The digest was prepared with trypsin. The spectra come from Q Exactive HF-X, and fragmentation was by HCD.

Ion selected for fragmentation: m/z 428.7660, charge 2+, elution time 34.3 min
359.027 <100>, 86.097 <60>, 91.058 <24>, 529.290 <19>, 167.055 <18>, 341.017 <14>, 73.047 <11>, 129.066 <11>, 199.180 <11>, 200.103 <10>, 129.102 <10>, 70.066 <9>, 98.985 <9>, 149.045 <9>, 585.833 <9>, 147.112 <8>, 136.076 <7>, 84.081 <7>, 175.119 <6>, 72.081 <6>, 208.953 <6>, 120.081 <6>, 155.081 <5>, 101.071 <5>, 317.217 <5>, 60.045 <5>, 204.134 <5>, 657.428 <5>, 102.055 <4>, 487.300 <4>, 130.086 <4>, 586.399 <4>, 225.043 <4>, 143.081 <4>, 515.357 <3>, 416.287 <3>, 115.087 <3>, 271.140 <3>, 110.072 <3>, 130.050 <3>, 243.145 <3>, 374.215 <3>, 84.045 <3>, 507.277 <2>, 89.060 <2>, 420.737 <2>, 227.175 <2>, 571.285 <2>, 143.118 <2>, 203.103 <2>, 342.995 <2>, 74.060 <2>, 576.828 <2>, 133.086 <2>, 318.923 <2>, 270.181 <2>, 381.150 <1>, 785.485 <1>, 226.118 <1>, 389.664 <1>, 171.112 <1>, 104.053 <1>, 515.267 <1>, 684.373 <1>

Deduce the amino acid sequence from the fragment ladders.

The precursor ion (m/z 428.7660, charge 2+) has a neutral mass of 855.517 Da.

y series, reading in from the C-terminus, initial value water plus a proton (19.018):
y1 147.112: +128.094 = K
y2 204.134: +57.022 = G
y3 317.217: +113.083 = L/I
y4 416.287: +99.070 = V
y5 515.357: +99.070 = V
y7 657.428: +142.071 = a gap consistent with A + A
y? 785.485: +128.057 = possibly Q, or A + G
Spacing between the final y ion and MH+: 71.04 = A

b series, N-terminal end first, starting from the mass of a proton (1.007):
b? 129.066: +128.059 = possibly Q, or A + G
b? 200.103: +71.037 = A
b? 271.140: +71.037 = A

b 129.066 plus y 785.485 differs from the neutral mass plus two protons by 57.02 = G
b 271.140 plus y 515.357 differs from the neutral mass plus two protons by 71.04 = A

AGAAAVVLGK, calculated mass 855.518 Da, is the peptide that was matched. The masses do not tell L from I, so that choice is not read from the ladders.

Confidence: 99%
Peak annotations: 86.097 [immonium L/I], 129.066 [b2], 200.103 [b3], 129.102 [y1-H2O], 147.112 [y1], 84.081 [immonium K-NH3], 72.081 [immonium V], 101.071 [a2], 317.217 [y3], 204.134 [y2], 657.428 [y7], 130.086 [y1-NH3], 515.357 [y5], 416.287 [y4], 271.140 [b4], 243.145 [a4], 270.181 [int AVV], 785.485 [y9]